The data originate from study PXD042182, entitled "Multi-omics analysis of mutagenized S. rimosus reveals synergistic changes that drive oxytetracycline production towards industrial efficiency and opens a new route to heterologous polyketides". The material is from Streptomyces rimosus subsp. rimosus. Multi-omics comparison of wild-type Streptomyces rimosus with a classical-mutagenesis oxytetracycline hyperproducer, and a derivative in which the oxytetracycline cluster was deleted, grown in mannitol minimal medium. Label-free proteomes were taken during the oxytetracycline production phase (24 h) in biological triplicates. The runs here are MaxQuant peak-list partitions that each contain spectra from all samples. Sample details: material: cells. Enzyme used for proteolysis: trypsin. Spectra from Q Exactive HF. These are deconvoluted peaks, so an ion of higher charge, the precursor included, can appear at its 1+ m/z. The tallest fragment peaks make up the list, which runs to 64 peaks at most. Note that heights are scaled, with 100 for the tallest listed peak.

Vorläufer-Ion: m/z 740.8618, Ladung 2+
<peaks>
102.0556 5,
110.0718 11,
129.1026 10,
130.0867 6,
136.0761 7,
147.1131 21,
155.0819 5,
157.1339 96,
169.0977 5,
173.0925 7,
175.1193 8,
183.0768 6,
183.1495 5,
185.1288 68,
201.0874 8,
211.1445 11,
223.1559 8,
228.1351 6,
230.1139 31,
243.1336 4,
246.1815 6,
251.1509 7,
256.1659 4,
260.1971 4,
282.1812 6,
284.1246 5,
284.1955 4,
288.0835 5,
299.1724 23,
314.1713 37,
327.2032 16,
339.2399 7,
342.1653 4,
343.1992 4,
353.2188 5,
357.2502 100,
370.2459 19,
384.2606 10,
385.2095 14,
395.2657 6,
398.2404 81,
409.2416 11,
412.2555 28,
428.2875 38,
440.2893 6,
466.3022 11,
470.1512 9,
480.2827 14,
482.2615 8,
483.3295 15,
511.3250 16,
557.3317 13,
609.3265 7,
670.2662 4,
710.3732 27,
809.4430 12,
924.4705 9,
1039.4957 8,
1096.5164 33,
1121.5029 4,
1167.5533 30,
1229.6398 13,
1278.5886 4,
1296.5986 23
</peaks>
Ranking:
1) AIEAGDDVTEAYVK, probability 99%
Chemical formula: C64H101N15O25
Matched intensity: 46%
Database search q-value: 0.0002
Precursor neutral mass: 1479.709 Da
Order not fixed by the main ion series: A1-I2
Peak annotations: 102.0556 (imm E) | 129.1026 (y1-18) | 130.0867 (y1-17) | 136.0761 (imm Y) | 147.1131 (y1) | 157.1339 (a2) | 173.0925 (internal EA-28) | 183.0768 (internal EA-18) | 185.1288 (b2) | 201.0874 (internal EA) | 243.1336 (internal IE) | 246.1815 (y2) | 288.0835 (internal GDD) | 314.1713 (b3) | 385.2095 (b4) | 409.2416 (y3) | 480.2827 (y4) | 609.3265 (y5) | 710.3732 (y6) | 809.4430 (y7) | 924.4705 (y8) | 1039.4957 (y9) | 1096.5164 (y10) | 1167.5533 (y11) | 1278.5886 (y12-18) | 1296.5986 (y12)